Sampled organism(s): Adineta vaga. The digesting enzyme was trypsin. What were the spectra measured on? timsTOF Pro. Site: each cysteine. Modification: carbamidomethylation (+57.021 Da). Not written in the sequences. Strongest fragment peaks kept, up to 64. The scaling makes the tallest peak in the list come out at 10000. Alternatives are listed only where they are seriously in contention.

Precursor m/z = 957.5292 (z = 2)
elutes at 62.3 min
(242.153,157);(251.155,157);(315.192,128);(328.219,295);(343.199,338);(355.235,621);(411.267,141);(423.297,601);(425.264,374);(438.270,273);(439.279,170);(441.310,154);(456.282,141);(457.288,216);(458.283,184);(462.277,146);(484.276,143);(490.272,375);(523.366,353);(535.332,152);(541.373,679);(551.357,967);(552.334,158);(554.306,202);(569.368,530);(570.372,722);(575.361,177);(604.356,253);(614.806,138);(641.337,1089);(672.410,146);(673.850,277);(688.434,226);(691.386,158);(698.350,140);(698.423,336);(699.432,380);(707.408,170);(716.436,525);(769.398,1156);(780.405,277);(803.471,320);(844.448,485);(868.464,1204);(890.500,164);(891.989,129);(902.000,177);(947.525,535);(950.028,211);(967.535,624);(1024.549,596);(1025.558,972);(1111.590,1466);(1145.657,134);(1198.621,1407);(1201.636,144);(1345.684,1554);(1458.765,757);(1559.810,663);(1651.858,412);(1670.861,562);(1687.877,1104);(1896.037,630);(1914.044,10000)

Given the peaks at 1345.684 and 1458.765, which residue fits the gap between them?
The spacing comes out at 113.081. That corresponds to leucine or isoleucine (L/I), residue mass 113.084.

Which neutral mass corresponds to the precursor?
With 1.00728 as the proton mass, (m/z − 1.00728) × 2 = 1913.044 Da.

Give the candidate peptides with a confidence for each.
LLQTLFSSGVVQSEHIR
ID confidence: 99%
Could also be: none found

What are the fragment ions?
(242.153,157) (internal LQ);(251.155,157) (unassigned);(315.192,128) (unassigned);(328.219,295) (unassigned);(343.199,338) (internal LQT);(355.235,621) (b3+);(411.267,141) (unassigned);(423.297,601) (unassigned);(425.264,374) (y3+);(438.270,273) (b4-H2O+);(439.279,170) (unassigned);(441.310,154) (unassigned);(456.282,141) (b4+);(457.288,216) (unassigned);(458.283,184) (unassigned);(462.277,146) (unassigned);(484.276,143) (y8++);(490.272,375) (unassigned);(523.366,353) (unassigned);(535.332,152) (unassigned);(541.373,679) (a5+);(551.357,967) (b5-H2O+);(552.334,158) (b5-NH3+);(554.306,202) (y4+);(569.368,530) (b5+);(570.372,722) (unassigned);(575.361,177) (unassigned);(604.356,253) (unassigned);(614.806,138) (unassigned);(641.337,1089) (y5+);(672.410,146) (unassigned);(673.850,277) (unassigned);(688.434,226) (unassigned);(691.386,158) (unassigned);(698.350,140) (unassigned);(698.423,336) (b6-H2O+);(699.432,380) (unassigned);(707.408,170) (unassigned);(716.436,525) (b6+);(769.398,1156) (y6+);(780.405,277) (y14++);(803.471,320) (b7+);(844.448,485) (y15++);(868.464,1204) (y7+);(890.500,164) (b8+);(891.989,129) (y16-H2O++);(902.000,177) (unassigned);(947.525,535) (b9+);(950.028,211) (unassigned);(967.535,624) (y8+);(1024.549,596) (y9+);(1025.558,972) (unassigned);(1111.590,1466) (y10+);(1145.657,134) (b11+);(1198.621,1407) (y11+);(1201.636,144) (unassigned);(1345.684,1554) (y12+);(1458.765,757) (y13+);(1559.810,663) (y14+);(1651.858,412) (unassigned);(1670.861,562) (y15-NH3+);(1687.877,1104) (y15+);(1896.037,630) (unassigned);(1914.044,10000) (precursor+)

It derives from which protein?
PIPK domain-containing protein (XAT740_LOCUS22870, A0A814VD40, Adineta ricciae), residues 72 to 88; number of other genes with the same peptide: 6.

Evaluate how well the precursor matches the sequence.
A theoretical m/z of 957.5258 puts the error at +3.5 ppm.

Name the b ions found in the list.
b3, b4, b5, b6, b7, b8, b9 and b11.